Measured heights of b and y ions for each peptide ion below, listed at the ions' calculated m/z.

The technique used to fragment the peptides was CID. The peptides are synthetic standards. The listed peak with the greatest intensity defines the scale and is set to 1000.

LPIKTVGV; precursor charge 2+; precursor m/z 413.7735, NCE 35
[
	175.108 (20) y2
	211.144 (60) b2
	308.705 (20) y6++
	324.228 (20) b3
	357.231 (1000) y7++
	503.319 (50) y5
	616.403 (190) y6
	652.439 (30) b6
	709.461 (20) b7
	713.456 (100) y7
]

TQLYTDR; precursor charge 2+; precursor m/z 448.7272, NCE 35
[
	175.119 (40) y1
	230.114 (590) b2
	290.146 (10) y2
	343.198 (210) b3
	391.194 (120) y3
	398.203 (20) y6++
	506.261 (30) b4
	554.257 (450) y4
	667.341 (1000) y5
	722.336 (20) b6
]

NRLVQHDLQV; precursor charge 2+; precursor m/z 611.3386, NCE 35
[
	246.145 (60) y2
	271.151 (20) b2
	359.229 (50) y3
	384.235 (20) b3
	432.228 (260) b7++
	474.256 (20) y4
	476.267 (30) y8++
	483.304 (200) b4
	488.770 (180) b8++
	552.799 (1000) b9++
	554.317 (40) y9++
	739.373 (30) y6
	748.421 (110) b6
	838.442 (30) y7
	863.448 (120) b7
	976.532 (170) b8
]

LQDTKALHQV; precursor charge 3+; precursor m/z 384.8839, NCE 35
[
	242.150 (130) b2
	246.145 (30) y2
	284.166 (60) y5++
	293.663 (20) b5++
	329.182 (20) b6++
	348.214 (30) y6++
	357.177 (440) b3
	398.737 (1000) y7++
	454.253 (60) b8++
	456.251 (400) y8++
	496.288 (30) y4
	518.283 (130) b9++
	520.280 (380) y9++
	567.325 (130) y5
	586.320 (30) b5
]

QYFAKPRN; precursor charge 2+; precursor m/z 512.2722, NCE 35
[
	257.658 (21) y4++
	289.162 (42) y2
	292.129 (208) b2
	293.177 (42) y5++
	366.711 (312) y6++
	386.215 (1000) y3
	439.198 (312) b3
	446.245 (708) b7++
	448.243 (292) y7++
	585.347 (458) y5
	638.330 (125) b5
	732.415 (792) y6
	891.484 (42) b7
	895.478 (21) y7
]

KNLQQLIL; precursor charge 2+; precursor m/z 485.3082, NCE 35
[
	245.186 (50) y2
	356.229 (10) b3
	358.270 (10) y3
	363.219 (130) b6++
	419.761 (1000) b7++
	612.346 (20) b5
	725.430 (190) b6
	838.515 (180) b7
]

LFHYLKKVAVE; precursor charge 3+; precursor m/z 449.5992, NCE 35
[
	148.060 (67) y1
	199.613 (44) b3++
	247.129 (22) y2
	261.160 (44) b2
	337.687 (22) b5++
	393.758 (44) y7++
	398.219 (67) b3
	401.734 (67) b6++
	417.234 (44) y4
	475.289 (44) y8++
	515.316 (22) b8++
	543.819 (1000) y9++
	545.329 (244) y5
	550.834 (89) b9++
	561.282 (67) b4
	600.369 (533) b10++
	617.353 (645) y10++
	674.366 (44) b5
	802.461 (44) b6
]

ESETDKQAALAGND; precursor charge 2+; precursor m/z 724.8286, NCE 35
[
	248.088 (90) y2
	305.109 (240) y3
	346.124 (30) b3
	376.146 (440) y4
	444.233 (30) y9++
	447.172 (20) b4
	489.230 (440) y5
	501.746 (40) y10++
	537.259 (120) b10++
	552.270 (30) y11++
	560.267 (270) y6
	562.199 (80) b5
	572.778 (190) b11++
	601.288 (240) b12++
	616.791 (60) y12++
	631.305 (260) y7
	658.310 (580) b13++
	660.307 (100) y13++
	690.294 (70) b6
	759.363 (60) y8
	818.353 (110) b7
	887.458 (110) y9
	889.390 (320) b8
	960.427 (570) b9
	1002.485 (80) y10
	1073.511 (1000) b10
	1103.533 (70) y11
	1144.548 (700) b11
	1201.570 (120) b12
	1232.575 (10) y12
]